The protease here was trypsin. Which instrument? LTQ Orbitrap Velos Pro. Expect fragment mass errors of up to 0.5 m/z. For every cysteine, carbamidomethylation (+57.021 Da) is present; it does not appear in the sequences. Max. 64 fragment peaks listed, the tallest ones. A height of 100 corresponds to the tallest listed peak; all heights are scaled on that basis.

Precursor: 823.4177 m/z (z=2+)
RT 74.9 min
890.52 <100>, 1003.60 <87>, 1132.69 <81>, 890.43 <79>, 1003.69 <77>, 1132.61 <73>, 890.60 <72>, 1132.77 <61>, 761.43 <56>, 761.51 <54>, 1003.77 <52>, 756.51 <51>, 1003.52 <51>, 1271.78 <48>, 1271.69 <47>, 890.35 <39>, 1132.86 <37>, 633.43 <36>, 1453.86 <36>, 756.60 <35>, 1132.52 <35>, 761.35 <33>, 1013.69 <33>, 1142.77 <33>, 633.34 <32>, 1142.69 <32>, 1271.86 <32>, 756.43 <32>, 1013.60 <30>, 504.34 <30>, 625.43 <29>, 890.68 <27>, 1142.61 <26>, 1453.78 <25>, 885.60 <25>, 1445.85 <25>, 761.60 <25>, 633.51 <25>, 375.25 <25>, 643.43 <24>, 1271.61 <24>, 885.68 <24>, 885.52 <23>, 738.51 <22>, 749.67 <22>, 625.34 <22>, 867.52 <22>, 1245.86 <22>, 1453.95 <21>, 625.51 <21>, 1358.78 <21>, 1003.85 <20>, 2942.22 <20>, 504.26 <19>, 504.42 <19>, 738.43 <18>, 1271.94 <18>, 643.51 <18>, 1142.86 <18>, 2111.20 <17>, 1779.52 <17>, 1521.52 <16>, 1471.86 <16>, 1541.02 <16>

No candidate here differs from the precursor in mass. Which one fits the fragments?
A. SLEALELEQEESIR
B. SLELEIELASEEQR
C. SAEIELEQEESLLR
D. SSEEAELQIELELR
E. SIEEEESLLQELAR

Answer A: SLEALELEQEESIR. How many b and y ions does each candidate match? 17 for A, 2 for B, 5 for C, 6 for D and 2 for E.

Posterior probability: 0.99
Assigned peaks: 375.25: y3 | 504.34: y4 | 633.43: y5 | 761.43: y6 | 890.52: y7 | 1003.60: y8 | 1132.69: y9 | 1245.86: y10 | 1445.85: y12 | 643.43: b6 | 756.51: b7 | 885.60: b8 | 1013.69: b9 | 1142.77: b10 | 1271.78: b11 | 1358.78: b12 | 1471.86: b13 | 1541.02: y13-18 | 625.43: b6-18 | 738.51: b7-18 | 867.52: b8-18 | 1453.86: b13-18